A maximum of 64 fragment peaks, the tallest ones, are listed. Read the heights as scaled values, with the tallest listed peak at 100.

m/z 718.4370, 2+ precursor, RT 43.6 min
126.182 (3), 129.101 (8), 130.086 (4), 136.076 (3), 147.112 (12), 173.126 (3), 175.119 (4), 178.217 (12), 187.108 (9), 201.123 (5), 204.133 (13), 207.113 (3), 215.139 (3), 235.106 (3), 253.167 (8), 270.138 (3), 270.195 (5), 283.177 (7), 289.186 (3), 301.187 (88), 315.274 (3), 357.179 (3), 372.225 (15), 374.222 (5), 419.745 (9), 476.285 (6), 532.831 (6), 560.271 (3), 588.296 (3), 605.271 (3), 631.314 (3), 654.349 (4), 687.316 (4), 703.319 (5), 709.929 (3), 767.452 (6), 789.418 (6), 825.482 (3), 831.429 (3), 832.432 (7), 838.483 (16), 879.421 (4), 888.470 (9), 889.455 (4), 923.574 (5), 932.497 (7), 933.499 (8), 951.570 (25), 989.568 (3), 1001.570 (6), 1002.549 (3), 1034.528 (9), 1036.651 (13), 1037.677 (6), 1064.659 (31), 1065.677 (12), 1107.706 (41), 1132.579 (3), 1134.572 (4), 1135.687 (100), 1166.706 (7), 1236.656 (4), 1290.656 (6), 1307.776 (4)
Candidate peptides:
1. LRPGTLEALLAPGK (prob. 0.99)
Elemental formula: C65H114N18O18 | Calculated monoisotopic mass: 1434.8558 Da | Mass error: +2.5 ppm | Matched intensity: 63% | Bond coverage: 8 of 13 | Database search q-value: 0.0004 | Protein match: Uncharacterized protein (I4F81_001984, A0ACC3BN86) | Precursor neutral mass: 1434.859 Da | Order taken from the database: L1-R2, P3-E7
Peak identities:
1135.687,b11
301.187,y3
1064.659,b10
951.570,b9
838.483,b8
372.225,y4
1036.651,a10
204.133,y2
147.112,y1
187.108,y2-NH3
419.745,b8++
253.167,b2-NH3
129.101,y1-H2O
283.177,y3-H2O
1166.706,y12
532.831,b10++
476.285,b9++
767.452,b7
270.195,b2
923.574,a9
130.086,y1-NH3
215.139,int TL
709.929,precursor-NH3++

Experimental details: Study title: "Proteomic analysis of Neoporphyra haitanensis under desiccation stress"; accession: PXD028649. The specimen is from Pyropia haitanensis. Sample conditions: material: thalli; treatment: desiccation to 5% relative water content. Protein digestion was performed with trypsin. Fragmentation was carried out by HCD, with Orbitrap Fusion Lumos as the instrument.